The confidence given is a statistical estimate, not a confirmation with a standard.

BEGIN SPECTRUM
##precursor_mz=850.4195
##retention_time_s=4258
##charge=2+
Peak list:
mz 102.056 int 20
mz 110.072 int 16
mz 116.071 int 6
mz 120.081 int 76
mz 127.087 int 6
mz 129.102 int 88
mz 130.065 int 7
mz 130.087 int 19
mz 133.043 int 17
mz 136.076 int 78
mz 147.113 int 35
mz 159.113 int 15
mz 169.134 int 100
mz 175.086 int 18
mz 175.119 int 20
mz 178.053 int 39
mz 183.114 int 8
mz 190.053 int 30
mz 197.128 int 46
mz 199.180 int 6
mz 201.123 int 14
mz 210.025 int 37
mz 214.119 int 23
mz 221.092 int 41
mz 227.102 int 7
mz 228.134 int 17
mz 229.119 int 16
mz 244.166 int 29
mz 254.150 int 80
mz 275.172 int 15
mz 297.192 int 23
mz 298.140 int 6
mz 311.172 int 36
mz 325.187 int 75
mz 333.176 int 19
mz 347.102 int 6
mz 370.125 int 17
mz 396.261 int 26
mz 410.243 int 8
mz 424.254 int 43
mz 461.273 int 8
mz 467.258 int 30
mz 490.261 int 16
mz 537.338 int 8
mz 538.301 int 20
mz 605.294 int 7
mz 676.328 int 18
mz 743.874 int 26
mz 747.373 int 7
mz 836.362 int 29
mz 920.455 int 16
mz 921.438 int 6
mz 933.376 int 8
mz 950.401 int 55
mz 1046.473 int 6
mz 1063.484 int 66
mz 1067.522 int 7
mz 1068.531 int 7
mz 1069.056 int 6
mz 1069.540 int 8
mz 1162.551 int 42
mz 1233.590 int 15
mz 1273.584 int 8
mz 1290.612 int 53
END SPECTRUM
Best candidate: [+43.0058]-GLPVGAVINC[+57.0215]ADNTGAK
Reliability: 0.90
Chemical formula: C70H118N22O25S | Precursor error: -6.7 ppm | Explained intensity: 53% | Bonds covered: 13 of 16 | Order taken from the database: G1-L2, N13-T14, G15-A16
What each peak is: y1-H2O = 129.10; y1-NH3 = 130.09; imm. C(cam) = 133.04; y1 = 147.11; y2-NH3 = 201.12; b2 = 214.12; internal-VGA = 228.13; internal-PVG = 254.15; y3 = 275.17; b3 = 311.17; internal-PVGA = 325.19; internal-C[+57.0215]AD = 347.10; b4 = 410.24; internal-PVGAV = 424.25; b5 = 467.26; y5 = 490.26; internal-PVGAVI = 537.34; b6 = 538.30; y6 = 605.29; y7 = 676.33; y15(2+) = 743.87; y8 = 836.36; y9-NH3 = 933.38; y9 = 950.40; y10-NH3 = 1046.47; y10 = 1063.48; y11 = 1162.55; y12 = 1233.59; y13-NH3 = 1273.58; y13 = 1290.61

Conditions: The sample is from Homo sapiens. Conditions of this sample: material: colon tissue; method: LC-MS/MS, Q Exactive HF. The fragmentation method was HCD.